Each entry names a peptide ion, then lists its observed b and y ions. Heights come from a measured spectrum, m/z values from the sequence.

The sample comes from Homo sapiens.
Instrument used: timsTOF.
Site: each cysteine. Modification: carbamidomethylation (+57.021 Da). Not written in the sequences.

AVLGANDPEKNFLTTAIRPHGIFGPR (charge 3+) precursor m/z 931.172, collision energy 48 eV
- 341.218,652 "b4+"
- 412.255,398 "b5+"
- 476.262,568 "y4+"
- 526.298,313 "b6+"
- 589.346,1000 "y5+"
- 641.325,627 "b7+"
- 711.902,763 "y13++"
- 768.444,593 "y14++"
- 783.426,822 "y7+"
- 880.479,568 "y8+"
- 899.000,729 "y16++"
- 963.047,466 "y17++"
- 1027.568,466 "y18++"
- 1076.095,796 "y19++"
- 1133.608,373 "y20++"
- 1190.630,432 "y21++"
- 1226.148,983 "y22++"
- 1254.659,720 "y23++"
- 1256.627,924 "b12+"
- 1260.672,610 "b24++"

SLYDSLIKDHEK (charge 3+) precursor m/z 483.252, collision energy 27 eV
- 413.214,292 "y3+"
- 479.214,174 "b4+"
- 528.241,374 "y4+"
- 542.785,282 "y9++"
- 624.317,1000 "y10++"
- 769.420,267 "y6+"
- 882.504,379 "y7+"
- 1084.563,272 "y9+"

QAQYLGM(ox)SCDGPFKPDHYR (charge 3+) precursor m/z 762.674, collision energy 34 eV
- 328.162,452 "b3+"
- 475.241,683 "y3+"
- 491.225,808 "b4+"
- 558.783,519 "y9++"
- 604.309,490 "b5+"
- 616.296,711 "y10++"
- 687.321,981 "y5+"
- 696.312,740 "y11++"
- 739.828,548 "y12++"
- 813.345,942 "y13++"
- 815.416,731 "y6+"
- 841.856,1000 "y14++"
- 898.398,981 "y15++"
- 979.930,250 "y16++"
- 1043.959,923 "y17++"
- 1079.478,548 "y18++"
- 1116.558,750 "y9+"
- 1391.616,308 "y11+"
- 1696.746,423 "b15+"

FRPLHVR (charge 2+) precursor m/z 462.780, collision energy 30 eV
- 274.187,562 "y2+"
- 304.177,462 "b2+"
- 401.230,542 "b3+"
- 411.246,514 "y3+"
- 514.314,368 "b4+"
- 621.383,1000 "y5+"
- 651.373,297 "b5+"
- 750.441,47 "b6+"

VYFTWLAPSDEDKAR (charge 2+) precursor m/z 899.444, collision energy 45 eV
- 263.139,299 "b2+"
- 511.255,339 "b4+"
- 618.321,390 "y5+"
- 697.334,429 "b5+"
- 810.419,446 "b6+"
- 820.380,277 "y7+"
- 881.456,486 "b7+"
- 917.432,910 "y8+"
- 988.469,1000 "y9+"
- 1101.553,469 "y10+"
- 1287.633,175 "y11+"
- 1388.680,277 "y12+"

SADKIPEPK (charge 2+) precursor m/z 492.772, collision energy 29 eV
- 244.166,1000 "y2+"
- 373.208,746 "y3+"
- 402.198,669 "b4+"
- 470.261,678 "y4+"
- 515.282,669 "b5+"
- 583.345,203 "y5+"
- 612.335,695 "b6+"
- 711.440,93 "y6+"
- 741.378,297 "b7+"
- 826.467,542 "y7+"
- 838.430,483 "b8+"
- 897.504,195 "y8+"

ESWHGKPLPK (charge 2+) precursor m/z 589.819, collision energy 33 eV
- 244.166,323 "y2+"
- 357.250,382 "y3+"
- 403.161,339 "b3+"
- 454.302,688 "y4+"
- 540.220,430 "b4+"
- 582.397,667 "y5+"
- 597.242,409 "b5+"
- 639.419,1000 "y6+"
- 725.337,269 "b6+"
- 776.478,645 "y7+"
- 822.389,489 "b7+"
- 935.473,521 "b8+"
- 1049.589,436 "y9+"

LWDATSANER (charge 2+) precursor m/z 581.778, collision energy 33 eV
- 415.198,583 "b3+"
- 576.274,880 "y5+"
- 674.314,417 "b6+"
- 677.321,371 "y6+"
- 745.352,131 "b7+"
- 748.358,754 "y7+"
- 863.385,1000 "y8+"
- 988.437,257 "b9+"
- 1049.465,166 "y9+"